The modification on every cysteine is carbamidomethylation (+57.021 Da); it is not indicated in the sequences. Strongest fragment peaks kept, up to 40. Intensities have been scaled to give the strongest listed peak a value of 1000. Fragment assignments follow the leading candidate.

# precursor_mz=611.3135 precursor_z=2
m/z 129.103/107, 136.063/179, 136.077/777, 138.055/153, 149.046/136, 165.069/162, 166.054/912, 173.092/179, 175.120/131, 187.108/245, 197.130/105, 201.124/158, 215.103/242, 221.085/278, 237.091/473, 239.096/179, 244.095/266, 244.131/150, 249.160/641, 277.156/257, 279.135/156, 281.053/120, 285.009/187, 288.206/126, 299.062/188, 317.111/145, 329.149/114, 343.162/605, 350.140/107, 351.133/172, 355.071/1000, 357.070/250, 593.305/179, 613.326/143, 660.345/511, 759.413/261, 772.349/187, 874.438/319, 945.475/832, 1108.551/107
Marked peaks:
* 136.077 = imm Y
* 175.120 = y1
* 249.160 = a2
* 277.156 = b2
* 660.345 = y6
* 759.413 = y7
* 874.438 = y8
* 945.475 = y9
* 1108.551 = y10
Match: LYADVSQGNVR 99%
Modifications: none | Chemical formula: C52H84N16O18 | Precursor mass error: -2.0 ppm | Intensity explained: 34% | Backbone bonds with an ion: 6 of 10 | Taxon: Escherichia coli | Measured neutral mass: 1220.612 Da

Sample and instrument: Cleaved with trypsin. Instrument = Orbitrap Exploris 240; fragmentation = HCD.